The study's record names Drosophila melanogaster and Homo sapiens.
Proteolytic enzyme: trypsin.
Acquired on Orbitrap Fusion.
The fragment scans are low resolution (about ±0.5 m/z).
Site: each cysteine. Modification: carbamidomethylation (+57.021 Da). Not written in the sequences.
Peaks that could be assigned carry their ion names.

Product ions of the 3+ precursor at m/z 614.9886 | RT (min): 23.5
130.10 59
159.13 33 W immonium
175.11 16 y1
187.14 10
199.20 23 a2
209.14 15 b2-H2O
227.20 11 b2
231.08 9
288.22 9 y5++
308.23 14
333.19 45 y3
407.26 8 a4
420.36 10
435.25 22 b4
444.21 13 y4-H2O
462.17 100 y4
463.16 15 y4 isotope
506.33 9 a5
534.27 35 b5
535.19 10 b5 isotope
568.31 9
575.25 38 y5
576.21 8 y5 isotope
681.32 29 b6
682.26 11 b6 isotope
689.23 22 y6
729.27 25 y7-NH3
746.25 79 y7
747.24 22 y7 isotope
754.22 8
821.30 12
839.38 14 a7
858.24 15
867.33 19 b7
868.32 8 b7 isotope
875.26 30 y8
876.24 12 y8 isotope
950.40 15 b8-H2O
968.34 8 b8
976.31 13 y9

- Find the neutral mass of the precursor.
  Result 1841.944 Da; calc: (m/z − 1.00728) × 3.

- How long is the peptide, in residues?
  16 amino acid residues.

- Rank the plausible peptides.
  1. LIAHVFWTEGNIESAR | near certain

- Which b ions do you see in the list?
  b2, b4, b5, b6, b7 and b8.

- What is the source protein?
  Golgi to ER traffic protein 4 homolog (CG9853, Q9VN19, Drosophila melanogaster), residues 151 to 166.